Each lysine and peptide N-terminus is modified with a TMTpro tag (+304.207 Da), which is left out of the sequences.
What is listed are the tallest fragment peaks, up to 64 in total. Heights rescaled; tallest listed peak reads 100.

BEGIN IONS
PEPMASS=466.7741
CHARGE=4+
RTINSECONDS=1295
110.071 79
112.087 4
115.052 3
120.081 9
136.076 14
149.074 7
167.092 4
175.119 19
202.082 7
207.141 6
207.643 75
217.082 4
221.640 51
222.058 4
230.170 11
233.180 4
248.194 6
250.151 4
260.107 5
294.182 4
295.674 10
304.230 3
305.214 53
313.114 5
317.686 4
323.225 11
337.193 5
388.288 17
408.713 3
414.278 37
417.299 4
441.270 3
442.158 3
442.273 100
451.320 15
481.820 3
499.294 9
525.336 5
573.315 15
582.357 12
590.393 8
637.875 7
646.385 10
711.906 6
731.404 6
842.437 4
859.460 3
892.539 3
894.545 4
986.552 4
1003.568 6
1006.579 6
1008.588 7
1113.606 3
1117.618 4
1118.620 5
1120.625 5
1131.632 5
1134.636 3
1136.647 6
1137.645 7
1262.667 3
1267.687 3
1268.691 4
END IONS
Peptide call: HMQNSEIIRK (firm, 99%)
Modified residues: only the fixed ones
Molecular formula: C68[13C]14H140N20[15N]4O22S
Backbone bonds with an ion: 7 of 9
Protein: Cohesin subunit SA-2 (STAG2, Q8N3U4)
Protein positions: 138-147
Species: Homo sapiens
Peak assignments: 110.07 -> immonium H, 112.09 -> immonium R-NH3, 202.08 -> NS internal, 217.08 -> SE internal, 221.64 -> b1++, 260.11 -> MQ internal, 305.21 -> whole tag, 414.28 -> a1+, 417.30 -> y4++, 442.27 -> b1+, 451.32 -> y1+, 481.82 -> y5++, 525.34 -> y6++, 573.32 -> b2+, 582.36 -> y7++, 590.39 -> y2-NH3+, 637.88 -> y8-NH3++, 646.39 -> y8++, 711.91 -> y9++

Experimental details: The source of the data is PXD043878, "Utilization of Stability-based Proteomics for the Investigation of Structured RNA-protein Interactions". Sample source (organism): Homo sapiens. Experimental condition: strain: LNCaP; material: nuclear lysate. Enzyme used for proteolysis: trypsin. Acquisition details: instrument Orbitrap Exploris 480, fragmentation HCD.